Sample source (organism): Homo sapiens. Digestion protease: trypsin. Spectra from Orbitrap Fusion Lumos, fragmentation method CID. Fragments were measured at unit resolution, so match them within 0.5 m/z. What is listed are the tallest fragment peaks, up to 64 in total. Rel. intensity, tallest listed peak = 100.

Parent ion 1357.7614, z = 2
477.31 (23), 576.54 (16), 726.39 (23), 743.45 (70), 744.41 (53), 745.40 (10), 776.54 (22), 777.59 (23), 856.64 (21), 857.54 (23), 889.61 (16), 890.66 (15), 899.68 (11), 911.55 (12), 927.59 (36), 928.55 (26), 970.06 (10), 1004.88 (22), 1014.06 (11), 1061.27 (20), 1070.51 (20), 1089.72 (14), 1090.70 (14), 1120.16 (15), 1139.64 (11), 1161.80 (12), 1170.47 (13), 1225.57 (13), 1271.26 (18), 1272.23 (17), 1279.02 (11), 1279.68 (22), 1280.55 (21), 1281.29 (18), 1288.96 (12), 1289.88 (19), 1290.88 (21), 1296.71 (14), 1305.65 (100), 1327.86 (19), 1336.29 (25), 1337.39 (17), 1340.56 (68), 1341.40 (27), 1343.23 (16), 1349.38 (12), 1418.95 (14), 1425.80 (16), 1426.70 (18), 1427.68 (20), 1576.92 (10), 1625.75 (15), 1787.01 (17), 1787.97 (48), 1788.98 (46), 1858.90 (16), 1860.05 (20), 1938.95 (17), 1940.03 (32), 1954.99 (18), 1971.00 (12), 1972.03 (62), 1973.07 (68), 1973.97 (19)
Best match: [TMT6plex]-RNQDLAPNSAEQ[Deamidated]ASILSLVTK[TMT6plex]
Confidence: toss-up, 40%
Marked peaks:
  477.31 y2
  576.54 y3
  726.39 b4-17
  743.45 b4
  776.54 y5
  856.64 b5
  889.61 y6
  927.59 b6
  928.55 b6 iso1
  970.06 b16^2+
  1089.72 y8
  1225.57 b9
  1279.68 b10-17
  1280.55 b10-17 iso1
  1289.88 y10
  1296.71 b10
  1418.95 y11
  1425.80 b11
  1576.92 y13
  1625.75 b13
  1787.97 y15
  1788.98 y15 iso1
  1938.95 b16
  1972.03 y17
  1973.07 y17 iso1